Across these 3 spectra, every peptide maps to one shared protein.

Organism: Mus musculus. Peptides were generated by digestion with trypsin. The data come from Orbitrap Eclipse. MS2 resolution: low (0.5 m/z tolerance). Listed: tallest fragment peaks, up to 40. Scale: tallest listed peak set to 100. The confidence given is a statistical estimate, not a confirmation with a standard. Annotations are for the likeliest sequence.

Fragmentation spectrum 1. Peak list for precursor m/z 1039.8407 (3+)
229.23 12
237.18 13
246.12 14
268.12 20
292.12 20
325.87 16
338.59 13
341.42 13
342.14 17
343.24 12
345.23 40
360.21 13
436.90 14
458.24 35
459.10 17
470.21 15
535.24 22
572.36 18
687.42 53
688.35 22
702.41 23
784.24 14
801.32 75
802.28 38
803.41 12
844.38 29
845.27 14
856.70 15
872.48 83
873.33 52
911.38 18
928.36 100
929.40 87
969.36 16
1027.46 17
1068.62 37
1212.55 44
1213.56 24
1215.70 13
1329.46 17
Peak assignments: 246.12 = y2; 360.21 = y3; 702.41 = y6; 928.36 = y8; 1027.46 = y9; 1212.55 = y11; 345.23 = b1; 458.24 = b2; 572.36 = b3; 687.42 = b4; 801.32 = b5; 872.48 = b6; 436.90 = b6 2+; 969.36 = b7; 1068.62 = b8; 1215.70 = b9; 1329.46 = b10; 342.14 = y3-H2O; 911.38 = y8-NH3; 784.24 = b5-NH3; 844.38 = a6; 688.35 = b4 iso1; 802.28 = b5 iso1; 873.33 = b6 iso1; 1213.56 = y11 iso1
Possible sequences:
1. [TMT6plex]-DINDNAPVFNPSTYQGQVPENEVNAR	very strong, 99%

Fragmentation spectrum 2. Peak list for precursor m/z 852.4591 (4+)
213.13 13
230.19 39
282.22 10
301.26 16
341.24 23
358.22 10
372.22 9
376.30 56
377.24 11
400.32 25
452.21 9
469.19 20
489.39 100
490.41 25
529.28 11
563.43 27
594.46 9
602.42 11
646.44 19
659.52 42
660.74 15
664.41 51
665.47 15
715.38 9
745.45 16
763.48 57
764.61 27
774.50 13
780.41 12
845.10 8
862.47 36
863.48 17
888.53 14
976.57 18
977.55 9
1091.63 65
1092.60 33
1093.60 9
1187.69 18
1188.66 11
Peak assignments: 376.30 = y1; 489.39 = y2; 602.42 = y3; 659.52 = y4; 774.50 = y5; 888.53 = y6; 1187.69 = y9; 594.46 = y9 2+; 301.26 = b1; 400.32 = b2; 563.43 = b3; 282.22 = b3 2+; 664.41 = b4; 763.48 = b5; 862.47 = b6; 976.57 = b7; 1091.63 = b8; 780.41 = b12 2+; 358.22 = y1-H2O; 646.44 = b4-H2O; 745.45 = b5-H2O; 845.10 = b13-H2O 2+; 372.22 = a2; 377.24 = y1 iso1; 490.41 = y2 iso1; 665.47 = b4 iso1; 764.61 = b5 iso1; 863.48 = b6 iso1; 977.55 = b7 iso1; 1092.60 = b8 iso1
Possible sequences:
1. [TMT6plex]-AVYTVVNDPDQQFVVVTDPTTNDGILK[TMT6plex]	very strong, 99%

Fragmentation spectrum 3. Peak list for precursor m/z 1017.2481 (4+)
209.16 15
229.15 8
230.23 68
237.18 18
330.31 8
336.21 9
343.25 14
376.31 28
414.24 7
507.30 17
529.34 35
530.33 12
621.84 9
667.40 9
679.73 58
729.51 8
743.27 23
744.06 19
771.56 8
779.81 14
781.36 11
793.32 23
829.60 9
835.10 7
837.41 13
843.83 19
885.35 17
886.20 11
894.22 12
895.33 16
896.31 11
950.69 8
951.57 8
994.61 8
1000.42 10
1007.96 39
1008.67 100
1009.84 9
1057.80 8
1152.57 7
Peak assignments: 376.31 = y1; 507.30 = y2; 667.40 = y3; 781.36 = y4; 895.33 = y5; 994.61 = y6; 1152.57 = y8; 343.25 = b1; 414.24 = b2; 529.34 = b3; 771.56 = b5; 885.35 = b6; 621.84 = b7 2+; 679.73 = b8 2+; 894.22 = b12 2+; 950.69 = b13 2+; 1007.96 = b14 2+; 1057.80 = b15 2+; 530.33 = b3 iso1; 886.20 = b6 iso1; 896.31 = y5 iso1
Possible sequences:
1. [TMT6plex]-LADNQNK[TMT6plex]DQVTTLDVHVC[Carbamidomethyl]DC[Carbamidomethyl]EGTVNNC[Carbamidomethyl]MK[TMT6plex]	very strong, 99%

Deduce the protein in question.
Cadherin-1 (Cdh1, P09803).

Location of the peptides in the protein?
DINDNAPVFNPSTYQGQVPENEVNAR (369-394), AVYTVVNDPDQQFVVVTDPTTNDGILK (413-439), LADNQNKDQVTTLDVHVCDCEGTVNNCMK (671-699).

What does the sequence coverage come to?
Residue count: 82 covered of 884 total (9%).